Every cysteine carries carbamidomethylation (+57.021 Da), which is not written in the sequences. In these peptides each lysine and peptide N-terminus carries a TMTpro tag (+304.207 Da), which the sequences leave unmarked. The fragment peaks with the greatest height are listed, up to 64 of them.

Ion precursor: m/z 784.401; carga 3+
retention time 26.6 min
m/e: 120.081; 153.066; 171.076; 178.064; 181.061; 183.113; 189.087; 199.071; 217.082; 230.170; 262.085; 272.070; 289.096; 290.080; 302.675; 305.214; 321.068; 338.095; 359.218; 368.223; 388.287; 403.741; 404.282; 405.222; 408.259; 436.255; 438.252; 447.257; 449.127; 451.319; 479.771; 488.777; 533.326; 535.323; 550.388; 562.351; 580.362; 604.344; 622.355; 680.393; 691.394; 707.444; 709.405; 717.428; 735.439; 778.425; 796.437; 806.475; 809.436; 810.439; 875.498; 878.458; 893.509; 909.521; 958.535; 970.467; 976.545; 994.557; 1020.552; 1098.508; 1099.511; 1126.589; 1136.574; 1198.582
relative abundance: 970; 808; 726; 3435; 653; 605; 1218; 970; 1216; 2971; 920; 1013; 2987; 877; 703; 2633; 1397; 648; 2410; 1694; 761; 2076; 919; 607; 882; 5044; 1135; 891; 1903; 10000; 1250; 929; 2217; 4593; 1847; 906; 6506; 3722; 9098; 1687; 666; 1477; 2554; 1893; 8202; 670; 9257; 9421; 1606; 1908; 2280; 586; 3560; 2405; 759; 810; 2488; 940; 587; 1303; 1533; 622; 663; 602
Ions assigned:
ion	m/z
y1	451.319
y2	580.362
y3	709.405
y4	796.437
y5	909.521
b1	436.255
b2	535.323
b3	622.355
b4	735.439
b5	806.475
b6	893.509
b7	994.557
y2-18	562.351
y3-18	691.394
y4-18	778.425
y6-17	1020.552
b3-18	604.344
b4-18	717.428
b6-18	875.498
b7-18	976.545
b8-18	1136.574
a1	408.259
a4	707.444
internal ST-18	171.076
internal ST	189.087
internal SE-18	199.071
internal SE	217.082
internal TC	262.085
internal CQ	289.096
internal CC	321.068
internal CCQ	449.127
cleaved tag	305.214
Best match: MVSIASTCCQLSEEK
Reliability: 99%
Not ruled out: none found
Elemental formula: C85[13C]14H169N21[15N]4O33S3
Theoretical neutral mass: 2350.1828 Da
Explained intensity: 71%
Protein match: Alpha-fetoprotein (Afp, P02772)
Taxon: Mus musculus
Neutral mass: 2350.181 Da

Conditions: Sample organism: Mus musculus. The study asks how the cardiomyopathy-causing Actn2 p.Met228Thr missense variant affects the developing heart, using homozygous mouse embryos, which die before birth. Ventricles from wild-type and homozygous E15.5 embryos (6 per group) were compared by TMT-labelled quantitative proteomics, multiplexed in a single run. E15.5 ventricular samples prepared and TMTpro 16-plex labelled with the EasyPep mini MS sample prep kit; LC-MS/MS on a Q Exactive HF; Proteome Discoverer 2.2 search against UniProt at 5% FDR. The sample: strain: C57BL/6J; material: embryonic heart ventricle; time: embryonic day 15.5; multiplexed genotypes: wild type and homozygous Actn2 p.Met228Thr (6 each). Peptides were produced with trypsin as the protease. Instrument used: Q Exactive HF.